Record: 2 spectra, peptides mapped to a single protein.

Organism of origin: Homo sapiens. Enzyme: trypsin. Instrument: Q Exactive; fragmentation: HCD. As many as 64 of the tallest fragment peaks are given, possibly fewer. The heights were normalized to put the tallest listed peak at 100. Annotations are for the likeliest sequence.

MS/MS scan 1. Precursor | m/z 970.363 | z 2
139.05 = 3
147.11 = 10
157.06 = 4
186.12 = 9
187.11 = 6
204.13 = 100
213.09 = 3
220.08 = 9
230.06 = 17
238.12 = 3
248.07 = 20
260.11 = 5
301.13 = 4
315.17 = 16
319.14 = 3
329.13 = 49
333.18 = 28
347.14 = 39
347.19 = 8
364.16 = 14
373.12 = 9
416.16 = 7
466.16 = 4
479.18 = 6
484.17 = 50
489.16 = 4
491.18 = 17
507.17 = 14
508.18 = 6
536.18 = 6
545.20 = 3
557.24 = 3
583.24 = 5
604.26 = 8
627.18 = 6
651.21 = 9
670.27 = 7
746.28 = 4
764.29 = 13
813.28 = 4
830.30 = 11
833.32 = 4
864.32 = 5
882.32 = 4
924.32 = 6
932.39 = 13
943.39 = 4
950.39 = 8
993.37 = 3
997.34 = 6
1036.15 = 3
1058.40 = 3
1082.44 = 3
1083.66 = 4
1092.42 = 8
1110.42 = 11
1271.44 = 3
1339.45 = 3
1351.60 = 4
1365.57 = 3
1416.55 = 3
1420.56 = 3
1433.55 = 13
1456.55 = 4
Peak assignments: 147.11 [y1+], 204.13 [y2+], 333.18 [y3+], 484.17 [y4+], 583.24 [y5+], 670.27 [y6+], 830.30 [y7+], 943.39 [y8+], 1058.40 [y9+], 1433.55 [y12+], 248.07 [b2+], 347.14 [b3+], 507.17 [b4+], 882.32 [b7+], 997.34 [b8+], 1110.42 [b9+], 1456.55 [b12+], 186.12 [y2-H2O+], 187.11 [y2-NH3+], 315.17 [y3-H2O+], 466.16 [y4-H2O+], 813.28 [y7-NH3+], 1416.55 [y12-NH3+], 230.06 [b2-H2O+], 329.13 [b3-H2O+], 489.16 [b4-H2O+], 1092.42 [b9-H2O+], 220.08 [a2+], 319.14 [a3+], 479.18 [a4+], 213.09 [int(PD)], 260.11 [int(VC(cam))], 373.12 [int(C(cam)PD)], 491.18 [int(PDYD)], 536.18 [int(C(cam)PDY)], 604.26 [int(PDYDL)], 764.29 [int(PDYDLC(cam))]
Hits:
1. C(cam)SVC(cam)PDYDLC(cam)SVC(triox)EGK, 90%

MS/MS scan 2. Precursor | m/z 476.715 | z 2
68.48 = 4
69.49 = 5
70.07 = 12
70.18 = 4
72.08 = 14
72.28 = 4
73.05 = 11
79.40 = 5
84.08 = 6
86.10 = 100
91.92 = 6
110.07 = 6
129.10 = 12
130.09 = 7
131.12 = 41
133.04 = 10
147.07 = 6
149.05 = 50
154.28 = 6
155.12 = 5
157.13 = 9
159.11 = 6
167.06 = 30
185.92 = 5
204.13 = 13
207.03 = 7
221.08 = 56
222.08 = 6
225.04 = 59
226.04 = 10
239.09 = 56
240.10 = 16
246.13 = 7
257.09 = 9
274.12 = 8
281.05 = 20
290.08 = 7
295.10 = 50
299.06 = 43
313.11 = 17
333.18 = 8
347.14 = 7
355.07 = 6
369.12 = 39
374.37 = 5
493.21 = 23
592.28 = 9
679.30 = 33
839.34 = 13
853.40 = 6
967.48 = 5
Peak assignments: 204.13 [y2+], 333.18 [y3+], 493.21 [y4+], 592.28 [y5+], 679.30 [y6+], 839.34 [y7+], 274.12 [b2+], 129.10 [y1-H2O+], 130.09 [y1-NH3+], 246.13 [a2+], 347.14 [int(C(cam)SV)], 72.08 [imm. V], 84.08 [imm. K-NH3], 86.10 [imm. L/I], 133.04 [imm. C(cam)]
Hits:
1. LC(cam)SVC(cam)EGK, 99%

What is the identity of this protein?
Sequestosome-1 (SQSTM1, Q13501).

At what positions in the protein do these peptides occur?
CSVCPDYDLCSVCEGK (142-157), LCSVCEGK (150-157).

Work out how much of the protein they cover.
16 of the 440 residues, or 4%.